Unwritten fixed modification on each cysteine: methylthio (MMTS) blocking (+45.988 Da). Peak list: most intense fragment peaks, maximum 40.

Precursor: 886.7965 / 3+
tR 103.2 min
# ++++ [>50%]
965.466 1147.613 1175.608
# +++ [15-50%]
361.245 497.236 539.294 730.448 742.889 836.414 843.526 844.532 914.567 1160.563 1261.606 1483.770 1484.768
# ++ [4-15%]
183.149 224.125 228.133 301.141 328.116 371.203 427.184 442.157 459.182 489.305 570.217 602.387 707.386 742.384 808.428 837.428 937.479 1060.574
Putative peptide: DVRPAPAEEPLPDDNQAIQLQTLK (99%)
Modifications: none | Theoretical neutral mass: 2657.3661 Da | Mass error: +0.6 ppm | Cleavages seen: 12 of 23 | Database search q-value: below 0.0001 | Order not shown by the fragments: D1-R3, P4-A5, P6-A7, P10-L11, P12-Q16, T22-K24
Identified fragments: 361.245 y3+; 489.305 y4+; 602.387 y5+; 730.448 y6+; 843.526 y7+; 914.567 y8+; 1483.770 y13+; 742.384 y13++; 371.203 b3+; 539.294 b5+; 707.386 b7+; 836.414 b8+; 965.466 b9+; 1175.608 b11+; 808.428 a8+; 937.479 a9+; 1147.613 a11+; 328.116 internal PDD; 427.184 internal PAEE; 442.157 internal PDDN; 570.217 internal PDDNQ; 1484.768 y13+ iso1

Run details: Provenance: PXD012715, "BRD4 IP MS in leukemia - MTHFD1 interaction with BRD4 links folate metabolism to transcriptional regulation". Organism of origin: Homo sapiens. Sample conditions: material: nuclear extract of leukemia cells; extract: BRD4 immunopurification, on-bead digest. Proteins were proteolysed with trypsin. Peptides were fragmented with HCD and the spectra were recorded on Q Exactive.